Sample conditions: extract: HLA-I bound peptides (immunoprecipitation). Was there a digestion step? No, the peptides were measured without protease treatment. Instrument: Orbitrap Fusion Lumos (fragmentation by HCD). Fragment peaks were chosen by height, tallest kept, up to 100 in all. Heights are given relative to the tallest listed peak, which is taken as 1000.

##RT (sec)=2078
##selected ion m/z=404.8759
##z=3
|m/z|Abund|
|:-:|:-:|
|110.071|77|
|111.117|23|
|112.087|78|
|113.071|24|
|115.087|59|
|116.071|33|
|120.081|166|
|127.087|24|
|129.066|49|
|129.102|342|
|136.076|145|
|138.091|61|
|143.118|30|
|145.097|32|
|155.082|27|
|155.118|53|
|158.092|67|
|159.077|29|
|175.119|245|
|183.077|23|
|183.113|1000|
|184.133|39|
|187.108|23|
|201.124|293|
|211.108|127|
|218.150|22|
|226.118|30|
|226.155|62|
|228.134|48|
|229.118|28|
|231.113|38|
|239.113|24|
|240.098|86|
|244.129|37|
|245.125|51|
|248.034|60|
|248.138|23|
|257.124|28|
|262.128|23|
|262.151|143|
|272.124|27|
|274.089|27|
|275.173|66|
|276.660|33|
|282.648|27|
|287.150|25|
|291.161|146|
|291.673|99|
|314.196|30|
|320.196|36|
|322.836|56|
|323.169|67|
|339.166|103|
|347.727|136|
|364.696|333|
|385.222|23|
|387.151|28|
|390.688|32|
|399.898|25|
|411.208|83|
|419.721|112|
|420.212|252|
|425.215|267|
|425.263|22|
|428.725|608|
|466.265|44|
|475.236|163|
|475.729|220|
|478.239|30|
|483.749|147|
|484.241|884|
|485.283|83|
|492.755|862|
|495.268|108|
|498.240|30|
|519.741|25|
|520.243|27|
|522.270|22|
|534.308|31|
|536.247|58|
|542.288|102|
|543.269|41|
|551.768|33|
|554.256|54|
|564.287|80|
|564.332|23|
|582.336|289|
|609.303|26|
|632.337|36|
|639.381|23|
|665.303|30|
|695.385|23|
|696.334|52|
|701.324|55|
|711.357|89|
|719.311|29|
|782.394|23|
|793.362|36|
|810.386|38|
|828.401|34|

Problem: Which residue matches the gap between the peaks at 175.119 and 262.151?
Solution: A difference of 87.032 is observed; it matches serine (S), residue mass 87.032.

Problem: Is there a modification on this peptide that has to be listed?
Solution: No, nothing to report.

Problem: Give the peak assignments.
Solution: {"y1": 175.119, "y2": 262.151, "y3": 425.215, "y4^2": 291.161, "y5^2": 364.696, "y6^2": 428.725, "y7^2": 492.755, "y8^2": 542.288, "b2": 229.118, "y1-NH3": 158.092, "y2-NH3": 245.125, "y4-NH3": 564.287, "y4-NH3^2": 282.648, "y5-NH3": 711.357, "y6-H2O^2": 419.721, "y6-NH3^2": 420.212, "y7-H2O^2": 483.749, "y7-NH3^2": 484.241, "b2-H2O": 211.108, "b3-H2O": 339.166, "a2": 201.124, "internal-VQ": 228.134, "internal-QQ": 257.124, "immonium R-NH3": 112.087, "immonium F": 120.081, "immonium Y": 136.076}

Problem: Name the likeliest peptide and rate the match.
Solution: EVQQFRYSR
Certainty: 0.99
Close rivals: nothing close